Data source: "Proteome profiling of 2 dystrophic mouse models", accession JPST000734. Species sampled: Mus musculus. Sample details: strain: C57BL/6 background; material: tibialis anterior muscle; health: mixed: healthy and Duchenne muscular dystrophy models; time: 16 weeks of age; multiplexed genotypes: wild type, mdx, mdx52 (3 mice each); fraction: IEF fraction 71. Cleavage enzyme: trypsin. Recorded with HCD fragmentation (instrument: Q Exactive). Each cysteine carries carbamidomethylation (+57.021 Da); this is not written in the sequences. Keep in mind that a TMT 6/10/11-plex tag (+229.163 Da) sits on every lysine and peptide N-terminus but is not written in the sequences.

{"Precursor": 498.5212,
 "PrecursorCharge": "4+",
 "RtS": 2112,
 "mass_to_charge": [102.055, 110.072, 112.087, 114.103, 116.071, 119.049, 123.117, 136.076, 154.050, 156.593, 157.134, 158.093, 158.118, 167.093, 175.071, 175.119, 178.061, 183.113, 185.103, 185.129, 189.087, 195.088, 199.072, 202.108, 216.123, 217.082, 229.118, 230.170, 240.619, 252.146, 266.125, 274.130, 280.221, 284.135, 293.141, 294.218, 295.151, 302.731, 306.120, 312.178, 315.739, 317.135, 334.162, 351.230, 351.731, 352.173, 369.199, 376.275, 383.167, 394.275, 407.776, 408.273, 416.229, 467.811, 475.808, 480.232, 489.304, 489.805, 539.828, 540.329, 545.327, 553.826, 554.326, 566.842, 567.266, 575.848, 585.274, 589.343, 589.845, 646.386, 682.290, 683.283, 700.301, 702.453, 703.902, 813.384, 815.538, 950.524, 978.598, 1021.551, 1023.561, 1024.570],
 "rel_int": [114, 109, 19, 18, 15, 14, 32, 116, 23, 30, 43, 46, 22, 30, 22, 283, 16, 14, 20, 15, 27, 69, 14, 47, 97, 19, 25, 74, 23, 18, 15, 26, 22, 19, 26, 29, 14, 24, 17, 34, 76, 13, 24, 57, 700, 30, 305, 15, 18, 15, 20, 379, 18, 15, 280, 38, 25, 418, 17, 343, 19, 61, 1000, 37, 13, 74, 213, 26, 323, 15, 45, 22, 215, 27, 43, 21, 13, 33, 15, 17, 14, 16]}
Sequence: KDLYEAIDSEGHR
Estimated probability: 99%
Modified residues: only the fixed ones
Elemental formula: C81[13C]8H141N21[15N]2O28
Monoisotopic mass: 1990.0525 Da
Precursor mass error: +1.6 ppm
Explained intensity: 75%
Bonds covered: 11 of 12
Protein: Small integral membrane protein 8 (Smim8, Q9CQQ0)
Precursor neutral mass: 1990.056 Da
Annotated peaks:
  102.055 Imm-E
  110.072 Imm-H
  112.087 Imm-R-NH3
  136.076 Imm-Y
  156.593 y2(2+)
  157.134 int AI-CO
  158.093 y1-NH3
  167.093 int GH-CO
  175.119 y1
  185.103 y3(2+)
  185.129 int AI
  189.087 int SE-CO
  195.088 int GH
  199.072 int SE-H2O
  217.082 int SE
  229.118 int DL
  230.170 whole tag
  240.619 y4-H2O(2+)
  284.135 y5-H2O(2+)
  293.141 y5(2+)
  294.218 b1(2+)
  295.151 y2-NH3
  312.178 y2
  351.731 b2(2+)
  352.173 y3-NH3
  369.199 y3
  408.273 b3(2+)
  480.232 y4-H2O
  489.805 b4(2+)
  554.326 b5(2+)
  567.266 y5-H2O
  585.274 y5
  589.845 b6(2+)
  646.386 b7(2+)
  682.290 y6-H2O
  700.301 y6
  702.453 b2
  703.902 b8(2+)
  813.384 y7
  815.538 b3
  978.598 b4